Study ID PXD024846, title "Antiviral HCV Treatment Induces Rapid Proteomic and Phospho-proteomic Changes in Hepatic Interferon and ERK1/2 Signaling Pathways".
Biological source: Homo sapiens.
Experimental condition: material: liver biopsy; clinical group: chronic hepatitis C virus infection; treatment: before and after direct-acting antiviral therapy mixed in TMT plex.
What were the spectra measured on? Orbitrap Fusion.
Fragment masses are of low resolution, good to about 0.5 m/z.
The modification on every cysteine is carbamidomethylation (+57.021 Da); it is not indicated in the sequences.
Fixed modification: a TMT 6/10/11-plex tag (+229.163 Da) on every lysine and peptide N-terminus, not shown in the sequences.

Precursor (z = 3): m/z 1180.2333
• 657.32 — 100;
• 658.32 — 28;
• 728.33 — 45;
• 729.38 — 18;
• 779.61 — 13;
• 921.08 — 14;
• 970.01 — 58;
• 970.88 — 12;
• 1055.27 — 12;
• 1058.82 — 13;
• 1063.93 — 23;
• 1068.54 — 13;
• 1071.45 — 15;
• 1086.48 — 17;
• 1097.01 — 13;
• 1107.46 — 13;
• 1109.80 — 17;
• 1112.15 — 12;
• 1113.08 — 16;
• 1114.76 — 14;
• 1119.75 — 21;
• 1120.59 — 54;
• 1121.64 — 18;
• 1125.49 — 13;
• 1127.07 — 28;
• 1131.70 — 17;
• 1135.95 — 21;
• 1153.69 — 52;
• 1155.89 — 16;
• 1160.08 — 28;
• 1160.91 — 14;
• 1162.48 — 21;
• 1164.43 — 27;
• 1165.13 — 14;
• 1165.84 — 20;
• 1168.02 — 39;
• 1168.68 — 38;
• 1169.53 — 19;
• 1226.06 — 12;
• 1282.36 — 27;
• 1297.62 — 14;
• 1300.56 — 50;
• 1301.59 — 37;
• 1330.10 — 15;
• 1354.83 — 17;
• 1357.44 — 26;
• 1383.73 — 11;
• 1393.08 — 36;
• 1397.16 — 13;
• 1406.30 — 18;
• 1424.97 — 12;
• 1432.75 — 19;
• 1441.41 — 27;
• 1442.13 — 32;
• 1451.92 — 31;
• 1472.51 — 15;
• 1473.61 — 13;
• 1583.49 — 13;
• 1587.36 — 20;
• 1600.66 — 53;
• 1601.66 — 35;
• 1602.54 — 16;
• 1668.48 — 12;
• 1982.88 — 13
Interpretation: unassigned